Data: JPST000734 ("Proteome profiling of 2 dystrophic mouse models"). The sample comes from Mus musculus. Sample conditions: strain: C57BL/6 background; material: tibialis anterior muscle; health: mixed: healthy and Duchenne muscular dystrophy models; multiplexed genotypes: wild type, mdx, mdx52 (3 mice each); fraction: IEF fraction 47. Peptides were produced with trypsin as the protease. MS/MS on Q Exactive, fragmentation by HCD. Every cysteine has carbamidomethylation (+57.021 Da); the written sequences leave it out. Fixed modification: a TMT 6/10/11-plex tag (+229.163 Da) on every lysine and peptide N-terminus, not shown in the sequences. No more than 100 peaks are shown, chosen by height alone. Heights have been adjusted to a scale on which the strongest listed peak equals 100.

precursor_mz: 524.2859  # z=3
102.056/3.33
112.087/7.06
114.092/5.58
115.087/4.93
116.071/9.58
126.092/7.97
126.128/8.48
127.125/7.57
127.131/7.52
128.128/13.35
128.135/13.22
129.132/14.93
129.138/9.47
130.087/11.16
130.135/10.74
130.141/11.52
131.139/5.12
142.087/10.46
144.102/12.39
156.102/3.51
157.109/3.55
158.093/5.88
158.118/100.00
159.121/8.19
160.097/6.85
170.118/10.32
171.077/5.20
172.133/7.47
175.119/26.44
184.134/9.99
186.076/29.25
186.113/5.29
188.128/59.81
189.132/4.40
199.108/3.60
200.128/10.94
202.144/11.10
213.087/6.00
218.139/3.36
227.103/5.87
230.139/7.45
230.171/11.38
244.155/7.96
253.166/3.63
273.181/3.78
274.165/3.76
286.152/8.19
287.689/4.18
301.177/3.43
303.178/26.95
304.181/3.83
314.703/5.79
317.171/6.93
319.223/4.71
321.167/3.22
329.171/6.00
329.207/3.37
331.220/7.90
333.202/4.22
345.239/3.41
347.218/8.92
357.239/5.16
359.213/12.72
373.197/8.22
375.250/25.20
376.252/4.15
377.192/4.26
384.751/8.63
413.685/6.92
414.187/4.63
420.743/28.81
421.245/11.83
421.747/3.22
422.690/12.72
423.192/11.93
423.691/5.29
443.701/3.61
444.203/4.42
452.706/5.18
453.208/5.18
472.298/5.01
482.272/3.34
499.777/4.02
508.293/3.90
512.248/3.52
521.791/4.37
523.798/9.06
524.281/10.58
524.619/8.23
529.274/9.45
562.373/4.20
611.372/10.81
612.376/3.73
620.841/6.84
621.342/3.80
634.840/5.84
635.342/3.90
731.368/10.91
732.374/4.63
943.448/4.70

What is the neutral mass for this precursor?
Neutral mass = 3 × (m/z − 1.00728) = 1569.836 Da.

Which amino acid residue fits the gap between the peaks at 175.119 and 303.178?
Gap of 128.059 observed, consistent with residue mass 128.059 for glutamine (Q).

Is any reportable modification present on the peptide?
No, none to report.

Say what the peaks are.
175.119 = y(1)+; 303.178 = y(2)+; 529.274 = y(4)+; 731.368 = y(6)+; 943.448 = y(8)+; 359.213 = b(1)+; 472.298 = b(2)+; 314.703 = b(3)++; 420.743 = b(5)++; 521.791 = b(7)++; 634.840 = b(9)++; 157.109 = y(1)-H2O+; 158.093 = y(1)-NH3+; 286.152 = y(2)-NH3+; 512.248 = y(4)-NH3+; 611.372 = b(3)-NH3+; 331.220 = a(1)+; 524.281 = prec+++; 482.272 = int. LRPD; 102.056 = Imm-E; 112.087 = Imm-R-NH3; 230.171 = cleaved tag; 126.128 = tag reporter; 127.125 = tag reporter; 127.131 = tag reporter; 128.128 = tag reporter; 128.135 = tag reporter; 129.132 = tag reporter; 129.138 = tag reporter; 130.135 = tag reporter; 130.141 = tag reporter; 131.139 = tag reporter; 304.181 = y(2)+ 13C; 421.245 = b(5)++ 13C; 421.747 = b(5)++ 13C2; 524.619 = prec+++ 13C; 612.376 = b(3)-NH3+ 13C; 635.342 = b(9)++ 13C; 732.374 = y(6)+ 13C

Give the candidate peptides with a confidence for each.
ELRPDTTPEQR, very strong, 99%

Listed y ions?
y1, y2, y4, y6 and y8.

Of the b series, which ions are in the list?
b1, b2, b3, b5, b7 and b9.